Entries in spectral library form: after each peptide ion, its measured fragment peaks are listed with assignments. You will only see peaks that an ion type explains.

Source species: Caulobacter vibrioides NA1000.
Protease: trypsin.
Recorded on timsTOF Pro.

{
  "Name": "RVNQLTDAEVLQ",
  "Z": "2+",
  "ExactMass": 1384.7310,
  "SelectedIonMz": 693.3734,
  "ions": [[260.158, 25.8, "y2"], [370.221, 5.0, "b3"], [414.220, 4.6, "b7++"], [415.185, 3.9, "int. DAEV"], [470.281, 4.3, "a4"], [498.280, 12.8, "b4"], [563.796, 9.6, "b10++"], [611.363, 22.1, "b5"], [620.342, 7.0, "b11++"], [684.417, 3.8, "a6"], [695.378, 9.5, "b6-NH3"], [712.411, 30.8, "b6"], [827.438, 39.5, "b7"], [898.479, 38.7, "b8"], [999.526, 14.6, "a9"], [1027.514, 100.0, "b9"], [1098.592, 22.4, "a10"], [1126.586, 37.0, "b10"], [1239.666, 13.2, "b11"]]
}
Confidence: secure, 99%

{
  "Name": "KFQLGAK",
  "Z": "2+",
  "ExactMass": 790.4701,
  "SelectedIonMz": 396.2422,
  "ions": [[218.148, 16.8, "y2"], [259.146, 8.5, "b2-NH3"], [275.170, 10.3, "y3"], [299.171, 7.5, "int. QLG"], [386.214, 27.4, "b3-H2O"], [387.206, 11.5, "b3-NH3"], [388.257, 84.7, "y4"], [404.227, 29.5, "b3"], [499.288, 55.8, "y5-NH3"], [516.314, 83.5, "y5"], [557.299, 7.2, "b5-NH3"], [574.334, 14.9, "b5"], [617.380, 7.4, "a6"], [628.340, 9.3, "b6-NH3"], [645.361, 24.0, "b6"], [663.384, 100.0, "y6"]]
}
Confidence: secure, 99%